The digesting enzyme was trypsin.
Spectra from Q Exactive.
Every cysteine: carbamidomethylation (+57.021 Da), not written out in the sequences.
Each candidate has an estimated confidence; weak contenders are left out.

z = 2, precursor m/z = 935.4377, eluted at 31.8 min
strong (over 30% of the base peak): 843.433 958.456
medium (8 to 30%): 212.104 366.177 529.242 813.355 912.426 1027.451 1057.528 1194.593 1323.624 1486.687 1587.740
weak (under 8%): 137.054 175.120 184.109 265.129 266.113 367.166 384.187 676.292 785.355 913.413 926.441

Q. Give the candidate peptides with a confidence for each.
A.
- NPATYEHVDPATVGNER, probability 99%

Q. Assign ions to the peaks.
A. y8 at 843.433 | y9 at 958.456 | y11 at 1194.593 | y10 at 1057.528 | b2 at 212.104 | y12 at 1323.624 | b9 at 1027.451 | y14 at 1587.740 | b5-H2O at 529.242 | b4-H2O at 366.177 | b8 at 912.426 | y13 at 1486.687 | b7 at 813.355 | b6 at 676.292 | y1 at 175.120 | b4 at 384.187 | b3-H2O at 265.129 | y14-H2O++ at 785.355 | b3-NH3 at 266.113 | precursor-H2O++ at 926.441 | a2 at 184.109 | b4-NH3 at 367.166

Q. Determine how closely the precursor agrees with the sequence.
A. Using the theoretical m/z of 935.4399, one obtains an error of -2.4 ppm.